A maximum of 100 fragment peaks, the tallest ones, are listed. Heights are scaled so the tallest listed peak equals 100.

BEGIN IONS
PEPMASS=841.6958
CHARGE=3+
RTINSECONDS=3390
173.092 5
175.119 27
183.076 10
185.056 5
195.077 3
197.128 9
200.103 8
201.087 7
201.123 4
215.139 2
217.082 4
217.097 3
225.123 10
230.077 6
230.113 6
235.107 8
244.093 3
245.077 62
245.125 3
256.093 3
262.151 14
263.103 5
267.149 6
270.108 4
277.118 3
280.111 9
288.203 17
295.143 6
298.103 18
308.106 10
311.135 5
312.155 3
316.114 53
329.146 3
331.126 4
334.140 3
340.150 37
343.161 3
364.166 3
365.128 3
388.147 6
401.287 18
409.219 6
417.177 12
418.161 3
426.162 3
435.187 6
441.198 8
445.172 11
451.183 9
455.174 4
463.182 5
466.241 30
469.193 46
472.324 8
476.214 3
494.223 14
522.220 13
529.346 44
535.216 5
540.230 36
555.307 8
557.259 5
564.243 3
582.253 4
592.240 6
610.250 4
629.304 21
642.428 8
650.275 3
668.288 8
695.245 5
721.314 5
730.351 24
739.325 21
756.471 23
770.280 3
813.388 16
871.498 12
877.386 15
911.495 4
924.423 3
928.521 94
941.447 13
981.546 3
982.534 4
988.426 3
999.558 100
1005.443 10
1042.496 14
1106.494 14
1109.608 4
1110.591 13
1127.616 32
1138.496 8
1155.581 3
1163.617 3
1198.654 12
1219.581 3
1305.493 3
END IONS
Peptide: EADFFC[Carbamidomethyl]FGTNDLTQM[Oxidation]TYGFSR (very high, 99%)
Formula: C111H155N27O37S2; Mass error: +5.4 ppm; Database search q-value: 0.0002; Protein: Pyruvate, phosphate dikinase (ppdK, A0AAQ2UFV3); Protein positions: 763-783; Precursor neutral mass: 2522.066 Da
Peak identities:
316.114  b3
466.241  y4
175.119  y1
730.351  y6
629.304  y5
298.103  b3-H2O
813.388  y7-CH4SO
877.386  y7
494.223  y8-H2O++
1042.496  y9-CH4SO
1106.494  y9
262.151  y2
941.447  y8-CH4SO
445.172  b4-H2O
183.076  b2-H2O
1005.443  y8
201.087  b2
592.240  b5-H2O
388.147  GTND internal
409.219  y3
435.187  a4
173.092  a2
463.182  b4
610.250  b5
582.253  a5
455.174  FFC[Carbamidomethyl] internal
331.126  TND internal
1155.581  y10-CH4SO
365.128  C[Carbamidomethyl]FG internal
245.125  y2-NH3
334.140  ADF internal
988.426  y8-NH3
770.280  b6
1219.581  y10
343.161  NDL internal
Likely co-fragmented peptide: QLDEAQAGDNIGALLR (2+, m/z 842.44): y2 288.203, y3 401.287, y4 472.324, y5 529.346, b5 557.259, y6 642.428, y7 756.471, y8 871.498, y9 928.521, y10 999.558, y11 1127.616, y12 1198.654

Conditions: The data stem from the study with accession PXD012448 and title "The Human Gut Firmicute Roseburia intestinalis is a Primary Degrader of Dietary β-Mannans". In terms of species, the sample is from Roseburia intestinalis L1-82. Sample conditions: strain: L1-82; genome: PRJNA30005; medium: YCFA with 0.5% acetylated galactoglucomannan; time: mid-exponential phase. The enzyme used for digestion was trypsin. Run on Q Exactive, fragmented with HCD.